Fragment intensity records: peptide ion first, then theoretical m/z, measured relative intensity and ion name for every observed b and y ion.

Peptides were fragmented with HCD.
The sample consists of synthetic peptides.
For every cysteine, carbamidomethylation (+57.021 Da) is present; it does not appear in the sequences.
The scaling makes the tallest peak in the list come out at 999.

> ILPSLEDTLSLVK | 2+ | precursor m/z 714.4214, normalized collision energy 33
147.113 | 298 <y1>
227.175 | 202 <b2>
246.181 | 157 <y2>
324.228 | 17 <b3>
359.265 | 83 <y3>
411.260 | 21 <b4>
446.297 | 184 <y4>
559.381 | 94 <y5>
601.337 | 999 <y11^2>
657.879 | 95 <y12^2>
660.429 | 191 <y6>
775.456 | 330 <y7>
904.499 | 526 <y8>
1017.583 | 557 <y9>
1104.615 | 837 <y10>
1201.667 | 799 <y11>

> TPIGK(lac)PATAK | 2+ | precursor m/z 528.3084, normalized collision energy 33
147.113 | 945 <y1>
199.108 | 395 <b2>
218.150 | 191 <y2>
312.192 | 151 <b3>
319.198 | 67 <y3>
369.213 | 98 <b4>
429.258 | 46 <y8^2>
477.785 | 559 <y9^2>
487.287 | 731 <y5>
569.329 | 65 <b5>
687.404 | 98 <y6>
744.425 | 999 <y7>
857.509 | 497 <y8>
954.562 | 78 <y9>

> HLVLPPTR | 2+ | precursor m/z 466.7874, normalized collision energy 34
175.119 | 376 <y1>
251.150 | 567 <b2>
350.219 | 138 <b3>
373.219 | 30 <y3>
463.303 | 64 <b4>
470.272 | 462 <y4>
583.356 | 333 <y5>
682.425 | 999 <y6>
795.509 | 503 <y7>

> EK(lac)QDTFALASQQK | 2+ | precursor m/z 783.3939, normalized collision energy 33
147.113 | 301 <y1>
275.171 | 295 <y2>
330.166 | 539 <b2>
403.230 | 174 <y3>
458.225 | 58 <b3>
490.262 | 970 <y4>
561.299 | 999 <y5>
674.383 | 778 <y6>
745.420 | 852 <y7>
892.405 | 67 <b7>
892.489 | 596 <y8>
993.536 | 390 <y9>
1108.563 | 542 <y10>
1236.622 | 421 <y11>

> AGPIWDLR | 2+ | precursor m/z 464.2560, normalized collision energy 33
129.066 | 42 <b2>
175.119 | 200 <y1>
226.119 | 123 <b3>
288.203 | 999 <y2>
339.203 | 10 <b4>
351.700 | 6 <y5^2>
400.227 | 105 <y6^2>
403.230 | 131 <y3>
428.737 | 10 <y7^2>
589.309 | 896 <y4>
702.393 | 421 <y5>
799.446 | 102 <y6>
856.468 | 55 <y7>

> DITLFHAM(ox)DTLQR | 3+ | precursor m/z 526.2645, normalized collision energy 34
175.119 | 999 <y1>
229.118 | 415 <b2>
303.178 | 166 <y2>
330.166 | 104 <b3>
494.237 | 672 <y8^2>
517.309 | 352 <y4>
567.772 | 360 <y9^2>
624.314 | 108 <y10^2>
632.336 | 183 <y5>
674.838 | 677 <y11^2>
779.372 | 199 <y6>
850.409 | 708 <y7>
987.468 | 219 <y8>
1134.536 | 109 <y9>

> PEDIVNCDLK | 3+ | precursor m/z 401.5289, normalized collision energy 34
147.113 | 60 <y1>
227.103 | 131 <b2>
260.197 | 28 <y2>
325.152 | 5 <y5^2>
375.224 | 5 <y3>
488.742 | 999 <y8^2>
535.254 | 92 <y4>
553.263 | 61 <y9^2>

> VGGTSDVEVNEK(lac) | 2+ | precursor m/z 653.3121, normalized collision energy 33
157.097 | 355 <b2>
214.119 | 249 <b3>
315.166 | 79 <b4>
348.177 | 211 <y2>
395.203 | 18 <y6^2>
402.198 | 11 <b5>
462.219 | 645 <y3>
517.225 | 106 <b6>
546.756 | 18 <y9^2>
561.288 | 450 <y4>
616.294 | 24 <b7>
690.330 | 639 <y5>
745.336 | 44 <b8>
789.399 | 493 <y6>
904.426 | 530 <y7>
991.458 | 999 <y8>
1092.505 | 158 <y9>
1149.527 | 353 <y10>
1206.548 | 798 <y11>